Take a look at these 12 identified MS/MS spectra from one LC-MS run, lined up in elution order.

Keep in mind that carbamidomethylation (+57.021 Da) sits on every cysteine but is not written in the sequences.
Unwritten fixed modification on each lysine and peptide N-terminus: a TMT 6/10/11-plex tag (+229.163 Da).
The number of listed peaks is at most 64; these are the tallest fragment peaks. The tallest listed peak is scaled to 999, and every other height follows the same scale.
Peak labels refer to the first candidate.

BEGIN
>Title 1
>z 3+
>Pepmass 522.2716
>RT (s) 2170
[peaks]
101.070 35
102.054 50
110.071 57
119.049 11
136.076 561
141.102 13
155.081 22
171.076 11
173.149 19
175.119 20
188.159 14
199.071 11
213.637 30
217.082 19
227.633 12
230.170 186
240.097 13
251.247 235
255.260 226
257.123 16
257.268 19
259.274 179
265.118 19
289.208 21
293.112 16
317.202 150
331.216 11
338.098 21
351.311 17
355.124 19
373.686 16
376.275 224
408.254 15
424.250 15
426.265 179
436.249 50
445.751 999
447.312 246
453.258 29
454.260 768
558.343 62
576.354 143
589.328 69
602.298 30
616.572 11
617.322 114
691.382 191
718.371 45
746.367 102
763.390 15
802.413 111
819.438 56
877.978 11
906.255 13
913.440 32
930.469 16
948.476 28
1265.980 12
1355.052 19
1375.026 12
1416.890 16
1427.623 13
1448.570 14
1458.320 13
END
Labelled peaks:
376.275	y1
447.312	y2
576.354	y3
691.382	y4
819.438	y5
948.476	y6
317.202	b1
454.260	b2
227.633	b2(2+)
617.322	b3
746.367	b4
373.686	b4(2+)
558.343	y3-18
802.413	y5-17
930.469	y6-18
436.249	b2-18
289.208	a1
426.265	a2
589.328	a3
718.371	a4
265.118	int YE-28
293.112	int YE
101.070	immonium Q
102.054	immonium E
110.071	immonium H
136.076	immonium Y
230.170	whole tag
Sequence: SHYEQDEAK
Match probability: 99%
Also possible: nothing close
Chemical formula: C62[13C]8H107N15[15N]2O23
Bonds covered: 8 of 8
Source protein: Prostaglandin-H2 D-isomerase / glutathione transferase (MGAL_10B026013, A0A8B6DV09)

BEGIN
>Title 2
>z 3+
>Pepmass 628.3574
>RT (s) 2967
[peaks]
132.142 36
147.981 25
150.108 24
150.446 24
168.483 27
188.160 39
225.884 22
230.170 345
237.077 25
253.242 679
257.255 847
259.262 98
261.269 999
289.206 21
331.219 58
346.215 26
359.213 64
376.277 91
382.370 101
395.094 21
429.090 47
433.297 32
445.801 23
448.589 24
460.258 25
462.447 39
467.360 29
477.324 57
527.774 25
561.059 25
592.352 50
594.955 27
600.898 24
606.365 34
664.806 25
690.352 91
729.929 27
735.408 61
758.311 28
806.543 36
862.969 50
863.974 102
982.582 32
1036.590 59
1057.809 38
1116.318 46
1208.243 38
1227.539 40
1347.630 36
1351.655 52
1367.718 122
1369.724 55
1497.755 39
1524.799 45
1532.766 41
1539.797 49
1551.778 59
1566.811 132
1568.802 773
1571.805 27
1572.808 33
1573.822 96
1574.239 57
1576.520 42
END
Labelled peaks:
376.277	y1
477.324	y2
606.365	y3
735.408	y4
359.213	b1
460.258	b2
690.352	b4
331.219	a1
230.170	whole tag
Sequence: ETTETKEETK
Match probability: 90%
Also possible: nothing close
Chemical formula: C72[13C]12H142N15[15N]3O29
Bonds covered: 7 of 9
Source protein: Histone deacetylase (MGAL_10B094344, A0A8B6CG13)

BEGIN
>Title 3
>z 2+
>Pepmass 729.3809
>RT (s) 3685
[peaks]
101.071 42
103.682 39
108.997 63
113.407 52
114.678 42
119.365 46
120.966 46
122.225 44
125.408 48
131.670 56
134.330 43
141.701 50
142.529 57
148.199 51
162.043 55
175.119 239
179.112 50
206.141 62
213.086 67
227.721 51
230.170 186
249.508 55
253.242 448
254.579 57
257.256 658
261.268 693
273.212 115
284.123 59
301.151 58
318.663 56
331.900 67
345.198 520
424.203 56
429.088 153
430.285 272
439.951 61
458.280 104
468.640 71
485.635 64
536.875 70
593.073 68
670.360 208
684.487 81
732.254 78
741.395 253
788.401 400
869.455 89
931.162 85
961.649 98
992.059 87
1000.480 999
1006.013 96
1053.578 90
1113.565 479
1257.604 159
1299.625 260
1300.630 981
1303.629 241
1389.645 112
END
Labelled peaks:
175.119	y1
788.401	y7
1000.480	y9
1113.565	y10
345.198	b1
458.280	b2
670.360	b4
741.395	b5
869.455	b6
430.285	a2
284.123	int PDA
301.151	int AQT
101.071	immonium Q
230.170	whole tag
Sequence: DIPDAQTQANR
Match probability: 99%
Also possible: nothing close
Chemical formula: C57[13C]4H101N18[15N]O22
Bonds covered: 6 of 10
Source protein: GH29D-like beta-sandwich domain-containing protein (MGAL_10B052895, A0A8B6BV77)

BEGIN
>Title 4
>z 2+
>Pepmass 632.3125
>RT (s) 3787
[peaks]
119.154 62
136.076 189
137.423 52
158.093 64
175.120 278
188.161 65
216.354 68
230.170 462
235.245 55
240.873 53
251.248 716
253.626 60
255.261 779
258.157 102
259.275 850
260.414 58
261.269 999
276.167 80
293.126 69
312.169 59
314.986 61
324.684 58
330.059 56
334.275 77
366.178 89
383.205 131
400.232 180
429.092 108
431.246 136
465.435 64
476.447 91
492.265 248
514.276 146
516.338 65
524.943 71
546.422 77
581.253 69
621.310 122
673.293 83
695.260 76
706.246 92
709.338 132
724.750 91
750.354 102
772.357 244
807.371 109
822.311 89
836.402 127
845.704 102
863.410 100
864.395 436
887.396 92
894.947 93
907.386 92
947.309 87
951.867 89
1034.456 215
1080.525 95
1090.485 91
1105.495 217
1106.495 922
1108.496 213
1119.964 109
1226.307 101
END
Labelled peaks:
175.120	y1
400.232	y3
514.276	y5
772.357	y7
887.396	y8
492.265	b2
621.310	b3
750.354	b4
807.371	b5
864.395	b6
158.093	y1-17
383.205	y3-17
836.402	a6
230.170	whole tag
Sequence: FDEEGGPQR
Match probability: 99%
Also possible: nothing close
Chemical formula: C51[13C]4H83N14[15N]O19
Bonds covered: 7 of 8
Source protein: PERQ amino acid-rich with GYF domain-containing protein (MGAL_10B014791, A0A8B6E2A2)

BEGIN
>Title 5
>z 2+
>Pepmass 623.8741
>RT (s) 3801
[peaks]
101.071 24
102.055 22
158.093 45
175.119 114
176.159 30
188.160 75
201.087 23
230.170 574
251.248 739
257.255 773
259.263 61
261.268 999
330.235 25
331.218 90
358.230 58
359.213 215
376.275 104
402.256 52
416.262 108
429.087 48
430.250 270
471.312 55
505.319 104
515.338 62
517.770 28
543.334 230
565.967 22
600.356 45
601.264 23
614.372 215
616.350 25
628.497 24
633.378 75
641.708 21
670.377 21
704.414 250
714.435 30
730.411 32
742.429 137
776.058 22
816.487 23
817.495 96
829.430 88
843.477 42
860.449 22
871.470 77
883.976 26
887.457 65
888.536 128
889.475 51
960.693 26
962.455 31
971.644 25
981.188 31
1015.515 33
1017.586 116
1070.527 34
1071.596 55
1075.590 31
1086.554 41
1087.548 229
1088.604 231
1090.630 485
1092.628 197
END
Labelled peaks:
376.275	y1
505.319	y2
633.378	y3
704.414	y4
817.495	y5
888.536	y6
359.213	b1
430.250	b2
543.334	b3
614.372	b4
742.429	b5
871.470	b6
616.350	y3-17
331.218	a1
402.256	a2
515.338	a3
714.435	a5
843.477	a6
101.071	immonium Q
102.055	immonium E
230.170	whole tag
Sequence: EAIAQEK
Match probability: 99%
Also possible: nothing close
Chemical formula: C49[13C]8H97N11[15N]2O17
Bonds covered: 6 of 6
Probable second peptide in the scan: QLENDQLR, charge 2, m/z 622.84; its peaks: y1 175.119, y3 416.262, b2 471.312, b3 600.356, b5 829.430, y7 887.457

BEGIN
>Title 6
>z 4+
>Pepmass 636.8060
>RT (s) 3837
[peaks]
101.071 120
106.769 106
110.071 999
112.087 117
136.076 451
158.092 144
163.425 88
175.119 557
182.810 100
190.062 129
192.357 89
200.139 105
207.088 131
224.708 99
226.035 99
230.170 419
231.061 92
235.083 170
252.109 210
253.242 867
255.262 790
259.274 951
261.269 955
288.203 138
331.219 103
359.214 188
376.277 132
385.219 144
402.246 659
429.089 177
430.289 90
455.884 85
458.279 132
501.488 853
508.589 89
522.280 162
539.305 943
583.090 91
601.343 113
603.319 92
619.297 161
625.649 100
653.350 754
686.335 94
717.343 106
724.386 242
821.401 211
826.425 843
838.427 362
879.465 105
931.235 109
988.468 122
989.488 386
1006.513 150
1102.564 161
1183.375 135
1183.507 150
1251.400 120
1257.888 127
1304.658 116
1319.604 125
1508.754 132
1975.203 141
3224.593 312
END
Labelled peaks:
175.119	y1
288.203	y2
402.246	y3
539.305	y4
653.350	y5
724.386	y6
838.427	y7
1183.507	y10
359.214	b1
458.279	b2
1006.513	b6
158.092	y1-17
385.219	y3-17
522.280	y4-17
821.401	y7-17
826.425	b5-17
989.488	b6-17
1102.564	b7-17
331.219	a1
430.289	a2
231.061	int DD
252.109	int NH
101.071	immonium Q
110.071	immonium H
112.087	immonium R-17
136.076	immonium Y
230.170	whole tag
Sequence: EVNRDYINQDDDNANHNLR
Match probability: 99%
Also possible: nothing close
Chemical formula: C101[13C]4H163N34[15N]O39
Bonds covered: 11 of 18
Source protein: Nicotinamide mononucleotide adenylyltransferase (MGAL_10B009815, A0A8B6DZF1)

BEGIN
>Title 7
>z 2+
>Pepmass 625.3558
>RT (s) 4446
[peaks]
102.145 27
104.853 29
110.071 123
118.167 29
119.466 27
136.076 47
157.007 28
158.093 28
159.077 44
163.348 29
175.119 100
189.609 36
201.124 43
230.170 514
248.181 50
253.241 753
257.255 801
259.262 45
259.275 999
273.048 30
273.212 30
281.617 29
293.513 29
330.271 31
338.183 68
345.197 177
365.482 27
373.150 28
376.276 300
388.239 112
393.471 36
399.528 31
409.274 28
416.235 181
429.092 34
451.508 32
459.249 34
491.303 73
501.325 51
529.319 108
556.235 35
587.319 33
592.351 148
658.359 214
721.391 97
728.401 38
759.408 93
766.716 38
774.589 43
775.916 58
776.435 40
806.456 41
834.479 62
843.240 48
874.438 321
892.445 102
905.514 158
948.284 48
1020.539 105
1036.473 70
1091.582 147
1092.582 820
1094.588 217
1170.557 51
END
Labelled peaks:
376.276	y1
491.303	y2
592.351	y3
721.391	y4
834.479	y5
905.514	y6
345.197	b1
416.235	b2
529.319	b3
658.359	b4
759.408	b5
874.438	b6
388.239	a2
501.325	a3
230.170	whole tag
Sequence: DALETDK
Match probability: 99%
Also possible: nothing close
Chemical formula: C48[13C]8H94N10[15N]2O19
Bonds covered: 6 of 6
Source protein: Luciferin 4-monooxygenase (MGAL_10B089399, A0A8B6FHM2)

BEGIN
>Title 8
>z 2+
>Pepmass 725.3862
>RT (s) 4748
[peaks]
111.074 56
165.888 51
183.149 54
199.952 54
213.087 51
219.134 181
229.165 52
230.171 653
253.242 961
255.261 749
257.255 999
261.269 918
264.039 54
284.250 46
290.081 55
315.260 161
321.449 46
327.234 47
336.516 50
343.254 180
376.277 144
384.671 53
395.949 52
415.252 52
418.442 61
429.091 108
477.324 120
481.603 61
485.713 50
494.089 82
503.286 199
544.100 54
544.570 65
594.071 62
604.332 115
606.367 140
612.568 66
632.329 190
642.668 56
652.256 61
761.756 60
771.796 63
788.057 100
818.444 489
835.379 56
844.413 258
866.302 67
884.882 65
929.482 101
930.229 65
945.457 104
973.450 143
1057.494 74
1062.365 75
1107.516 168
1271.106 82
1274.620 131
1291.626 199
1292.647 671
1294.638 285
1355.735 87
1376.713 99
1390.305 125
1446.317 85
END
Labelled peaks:
376.277	y1
477.324	y2
606.367	y3
818.444	y5
1107.516	y7
343.254	b1
503.286	b2
632.329	b3
844.413	b5
973.450	b6
929.482	y6-18
315.260	a1
604.332	a3
945.457	a6
230.171	whole tag
Sequence: ICEPDETK
Match probability: 99%
Also possible: nothing close
Chemical formula: C56[13C]8H106N12[15N]2O21S
Bonds covered: 6 of 7
Source protein: Uncharacterized protein (MGAL_10B015990, A0A8B6BZF5)

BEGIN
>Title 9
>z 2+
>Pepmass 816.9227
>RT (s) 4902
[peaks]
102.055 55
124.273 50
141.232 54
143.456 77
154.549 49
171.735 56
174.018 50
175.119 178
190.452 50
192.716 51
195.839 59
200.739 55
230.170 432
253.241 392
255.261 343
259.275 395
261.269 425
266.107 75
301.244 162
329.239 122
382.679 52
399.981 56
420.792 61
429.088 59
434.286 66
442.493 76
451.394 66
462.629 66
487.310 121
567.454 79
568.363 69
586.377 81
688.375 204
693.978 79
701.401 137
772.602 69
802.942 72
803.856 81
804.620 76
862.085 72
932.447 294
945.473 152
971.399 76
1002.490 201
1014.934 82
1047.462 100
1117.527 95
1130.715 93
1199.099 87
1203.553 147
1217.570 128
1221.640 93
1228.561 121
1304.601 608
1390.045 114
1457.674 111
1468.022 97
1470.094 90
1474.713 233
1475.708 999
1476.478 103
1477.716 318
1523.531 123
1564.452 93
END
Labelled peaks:
175.119	y1
688.375	y6
932.447	y8
1047.462	y9
1203.553	y11
1304.601	y12
329.239	b1
487.310	b3
586.377	b4
701.401	b5
945.473	b7
1002.490	b8
1217.570	b10
568.363	b4-18
301.244	a1
102.055	immonium E
230.170	whole tag
Sequence: VTGVDDEGNTLQR
Match probability: 99%
Also possible: nothing close
Chemical formula: C64[13C]4H114N19[15N]O26
Bonds covered: 9 of 12
Source protein: Hemicentin (MGAL_10B014666, A0A8B6H3R2)

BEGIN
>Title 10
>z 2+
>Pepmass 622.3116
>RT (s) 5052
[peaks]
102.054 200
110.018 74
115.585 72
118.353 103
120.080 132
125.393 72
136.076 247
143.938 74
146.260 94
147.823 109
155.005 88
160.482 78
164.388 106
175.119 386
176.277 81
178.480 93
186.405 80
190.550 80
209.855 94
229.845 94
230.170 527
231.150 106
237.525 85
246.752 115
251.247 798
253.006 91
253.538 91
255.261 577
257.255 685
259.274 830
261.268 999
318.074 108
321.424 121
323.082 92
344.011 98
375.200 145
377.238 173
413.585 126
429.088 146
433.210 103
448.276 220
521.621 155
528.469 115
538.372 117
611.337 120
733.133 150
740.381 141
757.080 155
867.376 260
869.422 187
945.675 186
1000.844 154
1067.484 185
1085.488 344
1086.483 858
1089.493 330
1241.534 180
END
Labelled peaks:
175.119	y1
375.200	y3
867.376	y7
377.238	b1
448.276	b2
611.337	b3
740.381	b4
869.422	b5
102.054	immonium E
120.080	immonium F
136.076	immonium Y
230.170	whole tag
Sequence: FAYEEAER
Match probability: 98%
Also possible: nothing close
Chemical formula: C53[13C]4H83N12[15N]O18
Bonds covered: 6 of 7
Source protein: Uncharacterized protein (MGAL_10B062541, A0A8B6C256)

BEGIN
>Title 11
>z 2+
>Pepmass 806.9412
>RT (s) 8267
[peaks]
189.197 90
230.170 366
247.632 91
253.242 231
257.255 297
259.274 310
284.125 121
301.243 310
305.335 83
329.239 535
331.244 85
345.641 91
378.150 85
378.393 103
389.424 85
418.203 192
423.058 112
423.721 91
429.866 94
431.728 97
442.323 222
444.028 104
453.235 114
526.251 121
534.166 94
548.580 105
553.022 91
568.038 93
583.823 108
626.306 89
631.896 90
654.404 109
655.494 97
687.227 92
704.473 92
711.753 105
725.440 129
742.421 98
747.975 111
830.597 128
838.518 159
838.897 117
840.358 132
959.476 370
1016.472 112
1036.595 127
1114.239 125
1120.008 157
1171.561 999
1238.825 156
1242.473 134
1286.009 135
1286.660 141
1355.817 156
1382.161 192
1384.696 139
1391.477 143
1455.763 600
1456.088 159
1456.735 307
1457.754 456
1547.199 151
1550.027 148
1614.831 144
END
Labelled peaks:
418.203	y3
959.476	y8
1171.561	y10
329.239	b1
442.323	b2
654.404	b4
725.440	b5
838.518	b6
301.243	a1
284.125	int PDA
526.251	int PDALE
230.170	whole tag
Sequence: VIPDALEVENER
Match probability: 99%
Also possible: nothing close
Chemical formula: C67[13C]4H118N17[15N]O24
Bonds covered: 6 of 11
Source protein: Lethal(2) giant larvae protein (MGAL_10B072131, A0A8B6C4P6)

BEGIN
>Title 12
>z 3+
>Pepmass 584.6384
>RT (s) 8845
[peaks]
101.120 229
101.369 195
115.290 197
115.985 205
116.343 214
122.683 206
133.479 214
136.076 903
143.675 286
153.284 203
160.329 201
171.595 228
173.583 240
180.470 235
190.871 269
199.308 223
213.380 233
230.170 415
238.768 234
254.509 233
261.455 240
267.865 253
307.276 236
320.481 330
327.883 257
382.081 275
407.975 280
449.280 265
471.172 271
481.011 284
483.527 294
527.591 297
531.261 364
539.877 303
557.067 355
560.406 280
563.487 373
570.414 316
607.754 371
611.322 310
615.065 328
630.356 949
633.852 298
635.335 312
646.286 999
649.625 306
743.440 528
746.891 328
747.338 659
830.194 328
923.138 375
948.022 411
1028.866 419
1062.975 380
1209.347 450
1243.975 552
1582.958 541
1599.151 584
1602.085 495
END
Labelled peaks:
630.356	y5
743.440	y6
611.322	y10(2+)
531.261	b3
646.286	b4
747.338	b5
136.076	immonium Y
230.170	whole tag
Sequence: ADDDTYVIVENLR
Match probability: 90%
Also possible: nothing close
Chemical formula: C73[13C]4H123N18[15N]O27
Bonds covered: 5 of 12
Source protein: Glycoprotein-N-acetylgalactosamine 3-beta-galactosyltransferase 1 (MGAL_10B008185, A0A8B6C8V9)

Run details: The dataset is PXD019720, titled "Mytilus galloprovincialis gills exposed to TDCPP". The sample comes from Mytilus galloprovincialis. The sample was digested using trypsin. What were the spectra measured on? LTQ Orbitrap Elite.